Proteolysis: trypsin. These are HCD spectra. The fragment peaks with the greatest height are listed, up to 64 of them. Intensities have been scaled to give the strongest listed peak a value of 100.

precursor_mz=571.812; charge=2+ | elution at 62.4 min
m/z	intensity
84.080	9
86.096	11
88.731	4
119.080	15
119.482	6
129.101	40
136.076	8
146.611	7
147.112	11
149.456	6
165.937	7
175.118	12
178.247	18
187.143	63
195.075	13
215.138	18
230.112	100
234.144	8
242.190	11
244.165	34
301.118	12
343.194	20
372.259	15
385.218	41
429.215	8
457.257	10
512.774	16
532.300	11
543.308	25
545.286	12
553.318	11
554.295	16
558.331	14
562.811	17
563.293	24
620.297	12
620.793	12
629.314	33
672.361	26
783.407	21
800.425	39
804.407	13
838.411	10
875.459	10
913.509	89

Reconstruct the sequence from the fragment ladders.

Precursor (2+) at m/z 571.812: neutral mass 1141.609 Da.

The y ladder begins at 19.018 (water plus a proton) and is read from the C-terminus:
y1 147.112: +128.094 = K
y2 244.165: +97.053 = P
y3 372.259: +128.094 = K
y? 558.331: +186.072 = a gap that fits W, or A + D, or E + G (order open)
y? 672.361: +114.030 = N
y? 800.425: +128.064 = Q
y? 913.509: +113.084 = L/I
The last y ion falls 229.11 short of MH+, which corresponds to a gap that fits Q + T (order open)

Series: b; read from: N-terminus; start: a proton (1.007):
b2 230.112: +229.105 = a gap that fits Q + T (order open)
b3 343.194: +113.082 = L/I

The steps fix [gap 229.105]LQN[gap 186.072]KPK, where a mass stands for residues that they leave open. Read L as L or I.

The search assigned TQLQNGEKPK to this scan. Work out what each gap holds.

229.105: TQ, 229.106 by calculation
186.072: GE, 186.064 by calculation
Total: 1141.609 Da calculated, 1141.609 Da from the precursor.

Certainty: very high
What each peak is:
b2: 230.112
y8: 913.509
y1-H2O: 129.101
y7: 800.425
y2: 244.165
y6: 672.361
prec-NH3++: 563.293
y7-NH3: 783.407
b3: 343.194
prec-H2O++: 562.811
y9-NH3++: 512.774
y3: 372.259
y5: 558.331
y1: 147.112
immonium L/I: 86.096
y8++: 457.257
immonium K-NH3: 84.080